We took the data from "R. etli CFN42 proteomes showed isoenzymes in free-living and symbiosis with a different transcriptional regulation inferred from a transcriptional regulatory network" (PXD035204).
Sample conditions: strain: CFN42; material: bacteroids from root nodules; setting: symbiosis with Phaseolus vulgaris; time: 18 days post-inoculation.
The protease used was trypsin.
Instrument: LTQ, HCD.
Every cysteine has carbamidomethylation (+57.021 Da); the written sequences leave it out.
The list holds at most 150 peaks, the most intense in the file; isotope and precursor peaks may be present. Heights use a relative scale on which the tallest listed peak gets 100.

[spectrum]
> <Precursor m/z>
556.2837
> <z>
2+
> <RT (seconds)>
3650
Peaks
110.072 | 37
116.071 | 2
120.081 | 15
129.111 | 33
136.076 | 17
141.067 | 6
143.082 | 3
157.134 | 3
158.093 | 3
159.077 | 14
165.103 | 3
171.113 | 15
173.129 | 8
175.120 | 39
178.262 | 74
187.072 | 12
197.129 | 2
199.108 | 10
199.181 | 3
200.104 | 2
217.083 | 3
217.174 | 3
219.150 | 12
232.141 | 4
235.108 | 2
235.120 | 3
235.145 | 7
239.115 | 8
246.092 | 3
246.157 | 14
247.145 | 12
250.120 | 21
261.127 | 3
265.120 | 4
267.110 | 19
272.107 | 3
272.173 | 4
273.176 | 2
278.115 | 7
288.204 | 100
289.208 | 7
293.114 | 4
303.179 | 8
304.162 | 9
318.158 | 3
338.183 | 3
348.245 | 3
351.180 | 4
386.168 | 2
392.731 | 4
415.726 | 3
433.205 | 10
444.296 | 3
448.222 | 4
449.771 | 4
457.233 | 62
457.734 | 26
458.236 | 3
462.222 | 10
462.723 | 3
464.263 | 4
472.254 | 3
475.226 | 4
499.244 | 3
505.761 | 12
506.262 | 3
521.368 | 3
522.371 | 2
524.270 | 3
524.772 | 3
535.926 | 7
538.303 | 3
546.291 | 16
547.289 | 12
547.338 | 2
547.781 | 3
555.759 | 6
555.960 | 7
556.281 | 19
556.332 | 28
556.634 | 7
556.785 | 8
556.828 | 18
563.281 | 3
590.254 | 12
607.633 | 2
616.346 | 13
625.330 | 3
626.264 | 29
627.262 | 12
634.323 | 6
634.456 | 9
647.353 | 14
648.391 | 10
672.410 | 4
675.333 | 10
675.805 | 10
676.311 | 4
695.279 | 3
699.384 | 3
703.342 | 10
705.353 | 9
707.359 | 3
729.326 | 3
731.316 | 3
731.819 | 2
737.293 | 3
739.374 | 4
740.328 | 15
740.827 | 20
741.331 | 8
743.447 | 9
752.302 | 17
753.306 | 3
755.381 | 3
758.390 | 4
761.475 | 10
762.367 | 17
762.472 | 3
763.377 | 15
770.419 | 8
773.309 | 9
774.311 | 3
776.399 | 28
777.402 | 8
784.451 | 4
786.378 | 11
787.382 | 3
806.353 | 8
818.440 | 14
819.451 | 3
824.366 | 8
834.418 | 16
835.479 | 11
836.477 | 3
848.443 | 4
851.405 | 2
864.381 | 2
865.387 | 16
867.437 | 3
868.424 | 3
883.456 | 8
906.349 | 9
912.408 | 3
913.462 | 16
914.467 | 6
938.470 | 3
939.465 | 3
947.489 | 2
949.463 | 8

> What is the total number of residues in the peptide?
The peptide is 9 residues long.

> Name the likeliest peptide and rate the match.
TPHEMLDIR
Confidence in the match: near certain

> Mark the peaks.
imm. H 110.072
y1-NH3+ 158.093
a2+ 171.113
y1+ 175.120
b2+ 199.108
y2+ 288.204
y2+ M+1 289.208
b3-H2O+ 318.158
y7++ 457.233
y7++ M+1 457.734
y7++ M+2 458.236
y8++ 505.761
y8++ M+1 506.262
prec++ 556.281
prec++ M+1 556.785
y5+ 647.353
y6-H2O+ 758.390
y6+ 776.399
y6+ M+1 777.402
b7-H2O+ 806.353
b7+ 824.366
y7+ 913.462
y7+ M+1 914.467

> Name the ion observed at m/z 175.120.
The peak at m/z 175.120 belongs to y1+, i.e. the last residue (R), charge 1+.

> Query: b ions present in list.
b2 and b7.

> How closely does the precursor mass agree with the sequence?
The calculated m/z comes out at 556.2819, for an error of +3.3 ppm.

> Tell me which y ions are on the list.
y1, y2, y5, y6, y7 and y8.